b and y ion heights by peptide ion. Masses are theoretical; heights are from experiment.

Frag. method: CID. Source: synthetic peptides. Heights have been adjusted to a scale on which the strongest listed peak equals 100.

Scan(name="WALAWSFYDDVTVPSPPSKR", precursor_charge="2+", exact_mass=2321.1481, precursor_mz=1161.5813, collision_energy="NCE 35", mzs=[442.245, 487.299, 584.352, 628.324, 671.383, 715.356, 768.436, 804.407, 847.923, 862.425, 867.505, 940.963, 968.552, 976.481, 1025.488, 1033.023, 1067.621, 1068.542, 1074.526, 1140.515, 1182.648, 1255.542, 1297.675, 1354.610, 1455.658, 1460.738, 1554.726, 1607.806, 1694.838, 1880.918, 1951.955], intensities=[2.0, 1.0, 12.0, 3.0, 2.0, 2.0, 100.0, 1.0, 2.0, 2.0, 14.0, 3.0, 18.0, 6.0, 3.0, 6.0, 20.0, 13.0, 1.0, 6.0, 19.0, 6.0, 10.0, 4.0, 2.0, 10.0, 4.0, 7.0, 14.0, 4.0, 1.0], annotation=["b4", "y4", "y5", "b5", "y6", "b6", "y7", "y14^2", "y15^2", "b7", "y8", "y16^2", "y9", "y17^2", "b8", "y18^2", "y10", "y19^2", "b19^2", "b9", "y11", "b10", "y12", "b11", "b12", "y13", "b13", "y14", "y15", "y16", "y17"])

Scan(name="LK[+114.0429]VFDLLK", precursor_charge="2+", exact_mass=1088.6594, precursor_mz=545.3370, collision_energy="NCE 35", mzs=[260.197, 356.229, 359.200, 367.726, 373.281, 415.742, 455.298, 472.284, 488.308, 488.795, 602.366, 635.376, 717.393, 734.445, 830.477, 943.561, 976.583], intensities=[8.0, 25.0, 1.0, 1.0, 28.0, 1.0, 20.0, 6.0, 39.0, 45.0, 9.0, 36.0, 25.0, 100.0, 11.0, 25.0, 3.0], annotation=["y2", "b2", "b5^2", "y6^2", "y3", "b6^2", "b3", "b7^2", "y4", "y7^2", "b4", "y5", "b5", "y6", "b6", "b7", "y7"])

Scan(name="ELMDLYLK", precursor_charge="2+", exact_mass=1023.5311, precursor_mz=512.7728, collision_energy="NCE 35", mzs=[147.113, 243.134, 260.197, 268.676, 374.174, 391.709, 423.260, 448.252, 489.201, 536.344, 602.285, 651.371, 765.349, 782.412, 878.433, 895.496], intensities=[7.3, 11.5, 34.4, 1.0, 4.2, 38.5, 100.0, 6.2, 7.3, 71.9, 5.2, 82.3, 9.4, 34.4, 10.4, 2.1], annotation=["y1", "b2", "y2", "y4^2", "b3", "y6^2", "y3", "y7^2", "b4", "y4", "b5", "y5", "b6", "y6", "b7", "y7"])

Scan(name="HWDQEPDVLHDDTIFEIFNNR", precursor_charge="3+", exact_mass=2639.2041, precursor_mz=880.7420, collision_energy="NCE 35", mzs=[284.119, 289.162, 324.146, 332.182, 348.640, 397.167, 403.205, 439.172, 454.680, 470.238, 504.215, 526.780, 550.273, 560.757, 567.231, 577.304, 629.286, 634.817, 663.357, 686.799, 692.331, 696.274, 744.313, 760.860, 792.400, 793.326, 794.837, 817.402, 851.379, 866.936, 908.353, 924.913, 939.468, 972.976, 989.434, 1007.422, 1037.497, 1045.976, 1052.552, 1101.527, 1119.510, 1120.506, 1153.600, 1159.040, 1176.532, 1233.553, 1252.080, 1257.565, 1268.627, 1372.592, 1383.654, 1487.619, 1520.713, 1633.797, 1732.865], intensities=[4.0, 2.0, 15.0, 2.0, 2.0, 2.0, 8.0, 9.0, 3.0, 3.0, 6.0, 2.0, 32.0, 5.0, 7.0, 2.0, 18.0, 7.0, 24.0, 10.0, 5.0, 26.0, 31.0, 31.0, 32.0, 21.0, 17.0, 34.0, 55.0, 30.0, 25.0, 23.0, 69.0, 38.0, 38.0, 19.0, 12.0, 31.0, 23.0, 18.0, 15.0, 33.0, 25.0, 100.0, 7.0, 6.0, 61.0, 6.0, 19.0, 3.0, 23.0, 2.0, 9.0, 3.0, 1.0], annotation=["b4^2", "y2", "b2", "y5^2", "b5^2", "b6^2", "y3", "b3", "b7^2", "y7^2", "b8^2", "y8^2", "y4", "b9^2", "b4", "y9^2", "b10^2", "y10^2", "y5", "b11^2", "y11^2", "b5", "b12^2", "y12^2", "y6", "b6", "b13^2", "y13^2", "b14^2", "y14^2", "b7", "b15^2", "y7", "y16^2", "b16^2", "b8", "y17^2", "b17^2", "y8", "y18^2", "b18^2", "b9", "y9", "y19^2", "b19^2", "b20^2", "y20^2", "b10", "y10", "b11", "y11", "b12", "y12", "y13", "y14"])

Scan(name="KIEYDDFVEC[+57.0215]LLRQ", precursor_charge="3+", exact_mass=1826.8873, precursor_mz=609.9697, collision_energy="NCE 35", mzs=[303.178, 409.713, 416.262, 505.745, 529.346, 570.266, 650.282, 689.376, 706.824, 763.366, 764.346, 818.419, 841.416, 911.415, 1010.483], intensities=[8.0, 2.0, 6.0, 2.0, 2.0, 3.0, 2.0, 3.0, 4.0, 12.0, 3.0, 3.0, 100.0, 3.0, 2.0], annotation=["y2", "y6^2", "y3", "b8^2", "y4", "b9^2", "b10^2", "y5", "b11^2", "b12^2", "b6", "y6", "b13^2", "b7", "b8"])

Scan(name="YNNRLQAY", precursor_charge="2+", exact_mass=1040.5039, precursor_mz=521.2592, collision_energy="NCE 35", mzs=[182.081, 253.118, 278.114, 331.174, 381.177, 382.706, 392.156, 395.204, 430.722, 439.728, 494.261, 548.258, 650.362, 661.342, 764.405, 789.400, 860.437, 878.448], intensities=[44.0, 35.0, 7.0, 1.0, 11.0, 2.0, 3.0, 7.0, 100.0, 15.0, 11.0, 9.0, 4.0, 17.0, 14.0, 65.0, 49.0, 2.0], annotation=["y1", "y2", "b2", "b5^2", "y3", "y6^2", "b3", "b6^2", "b7^2", "y7^2", "y4", "b4", "y5", "b5", "y6", "b6", "b7", "y7"])

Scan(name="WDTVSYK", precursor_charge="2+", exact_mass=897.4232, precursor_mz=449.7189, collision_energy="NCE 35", mzs=[147.113, 302.114, 310.176, 397.208, 403.161, 496.277, 502.230, 589.262, 597.324, 712.351, 752.325], intensities=[8.0, 41.0, 11.0, 17.0, 9.0, 16.0, 3.0, 2.0, 100.0, 43.0, 5.0], annotation=["y1", "b2", "y2", "y3", "b3", "y4", "b4", "b5", "y5", "y6", "b6"])